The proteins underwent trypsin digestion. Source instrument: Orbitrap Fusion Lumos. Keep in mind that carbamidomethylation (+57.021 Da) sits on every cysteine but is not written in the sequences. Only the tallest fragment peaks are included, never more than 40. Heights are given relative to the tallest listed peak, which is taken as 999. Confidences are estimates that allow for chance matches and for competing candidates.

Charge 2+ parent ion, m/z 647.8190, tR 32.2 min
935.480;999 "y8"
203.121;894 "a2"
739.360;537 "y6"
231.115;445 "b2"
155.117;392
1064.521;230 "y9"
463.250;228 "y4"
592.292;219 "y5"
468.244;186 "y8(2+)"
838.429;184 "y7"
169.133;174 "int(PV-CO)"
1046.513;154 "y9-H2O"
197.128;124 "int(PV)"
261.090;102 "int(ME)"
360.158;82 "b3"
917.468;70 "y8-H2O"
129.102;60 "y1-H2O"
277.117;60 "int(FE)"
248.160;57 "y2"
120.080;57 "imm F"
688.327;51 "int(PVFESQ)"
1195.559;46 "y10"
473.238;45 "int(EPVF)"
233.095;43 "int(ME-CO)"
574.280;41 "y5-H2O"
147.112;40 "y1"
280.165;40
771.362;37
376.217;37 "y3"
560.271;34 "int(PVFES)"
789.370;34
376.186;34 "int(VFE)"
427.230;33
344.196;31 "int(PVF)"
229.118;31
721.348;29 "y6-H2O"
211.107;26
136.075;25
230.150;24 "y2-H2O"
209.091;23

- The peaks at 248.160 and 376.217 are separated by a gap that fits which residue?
  gap=128.057; residue=glutamine (Q); residue mass=128.059

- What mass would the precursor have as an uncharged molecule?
  It comes to 1293.623 Da, via (m/z − 1.00728) × 2.

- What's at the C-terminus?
  Lysine, K.

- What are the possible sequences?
  VMEPVFESQTK (0.99)

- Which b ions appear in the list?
  b2 and b3.

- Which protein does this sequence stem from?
  DNA topoisomerase (ATP-hydrolyzing) (Fjoh_2473, A5FH12), residues 304 to 314.

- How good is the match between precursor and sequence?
  Error in ppm: -3.1 (calculated m/z 647.8210).

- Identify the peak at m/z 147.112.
  m/z 147.112 is identified as y1, representing the last residue (K), charge 1+.